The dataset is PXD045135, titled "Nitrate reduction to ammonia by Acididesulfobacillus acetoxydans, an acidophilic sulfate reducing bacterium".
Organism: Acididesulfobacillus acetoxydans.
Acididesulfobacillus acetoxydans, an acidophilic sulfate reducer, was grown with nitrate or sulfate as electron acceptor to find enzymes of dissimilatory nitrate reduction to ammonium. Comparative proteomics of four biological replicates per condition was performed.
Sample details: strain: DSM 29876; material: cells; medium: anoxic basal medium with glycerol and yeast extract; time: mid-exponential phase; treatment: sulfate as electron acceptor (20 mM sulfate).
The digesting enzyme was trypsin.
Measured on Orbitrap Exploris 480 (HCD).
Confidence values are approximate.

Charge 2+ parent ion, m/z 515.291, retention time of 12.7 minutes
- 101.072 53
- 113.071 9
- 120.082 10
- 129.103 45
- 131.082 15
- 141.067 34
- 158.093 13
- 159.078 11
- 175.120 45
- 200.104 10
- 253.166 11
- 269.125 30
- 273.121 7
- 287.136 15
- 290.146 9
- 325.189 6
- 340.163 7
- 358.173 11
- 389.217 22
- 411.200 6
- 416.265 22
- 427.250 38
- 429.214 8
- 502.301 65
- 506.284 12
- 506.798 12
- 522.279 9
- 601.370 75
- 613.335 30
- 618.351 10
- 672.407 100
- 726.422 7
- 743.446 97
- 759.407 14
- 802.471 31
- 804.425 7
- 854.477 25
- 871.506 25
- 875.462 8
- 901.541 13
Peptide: GTQAAVLVDR
Confidence: near certain, 99%
Next best: none
PTMs: none | Calculated mass: 1028.5615 Da | Matched intensity: 76% | Bond coverage: 8 of 9 | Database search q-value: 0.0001 | Species: Acididesulfobacillus acetoxydans
Ions assigned:
- 101.072 53 [imm Q]
- 113.071 9 [n/a]
- 120.082 10 [n/a]
- 129.103 45 [n/a]
- 131.082 15 [a(2)]
- 141.067 34 [b(2)-H2O]
- 158.093 13 [y(1)-NH3]
- 159.078 11 [b(2)]
- 175.120 45 [y(1)]
- 200.104 10 [internal QA]
- 253.166 11 [n/a]
- 269.125 30 [b(3)-H2O]
- 273.121 7 [y(2)-NH3]
- 287.136 15 [b(3)]
- 290.146 9 [y(2)]
- 325.189 6 [n/a]
- 340.163 7 [b(4)-H2O]
- 358.173 11 [b(4)]
- 389.217 22 [y(3)]
- 411.200 6 [b(5)-H2O]
- 416.265 22 [n/a]
- 427.250 38 [y(8)-H2O++]
- 429.214 8 [b(5)]
- 502.301 65 [y(4)]
- 506.284 12 [precursor-H2O++]
- 506.798 12 [n/a]
- 522.279 9 [n/a]
- 601.370 75 [y(5)]
- 613.335 30 [n/a]
- 618.351 10 [n/a]
- 672.407 100 [y(6)]
- 726.422 7 [y(7)-NH3]
- 743.446 97 [y(7)]
- 759.407 14 [n/a]
- 802.471 31 [n/a]
- 804.425 7 [n/a]
- 854.477 25 [y(8)-NH3]
- 871.506 25 [y(8)]
- 875.462 8 [n/a]
- 901.541 13 [n/a]